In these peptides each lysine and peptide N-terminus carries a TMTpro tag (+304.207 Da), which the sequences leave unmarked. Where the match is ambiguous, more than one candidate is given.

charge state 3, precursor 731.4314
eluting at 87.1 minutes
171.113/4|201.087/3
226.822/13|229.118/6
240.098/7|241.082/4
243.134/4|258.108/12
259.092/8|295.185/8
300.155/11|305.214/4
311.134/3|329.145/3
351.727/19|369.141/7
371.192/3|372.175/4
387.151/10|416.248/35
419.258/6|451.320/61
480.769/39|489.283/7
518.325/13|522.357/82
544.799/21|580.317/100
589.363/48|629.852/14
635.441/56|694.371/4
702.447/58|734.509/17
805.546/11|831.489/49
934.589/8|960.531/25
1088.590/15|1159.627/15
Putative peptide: NVALEEQAVEAVLAK - confident
Modified residues: only the fixed ones | Formula: C85[13C]14H168N20[15N]4O30 | Theoretical neutral mass: 2191.2709 Da | Precursor error: +0.7 ppm
Assigned peaks:
- y2, 522.357
- y1, 451.320
- b4, 702.447
- y3, 635.441
- b5, 831.489
- b3, 589.363
- b6, 960.531
- y4, 734.509
- b8, 1159.627
- b7, 1088.590
- b2, 518.325
- int EQ, 258.108
- y5, 805.546
- int AVE, 300.155
- int EEQ, 387.151
- y6, 934.589
- int EE, 259.092
- int EQ-H2O, 240.098
- int EEQ-H2O, 369.141
- int VE, 229.118
- b1, 419.258
- int LEE, 372.175
- int LE, 243.134
- tag ion, 305.214
- int VA, 171.113
- int EE-H2O, 241.082
- int EA, 201.087
- int AVEA, 371.192
- int EQA, 329.145
- int EQA-H2O, 311.134

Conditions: The proteins were cleaved with trypsin. The experiment used Orbitrap Fusion Lumos as its mass spectrometer.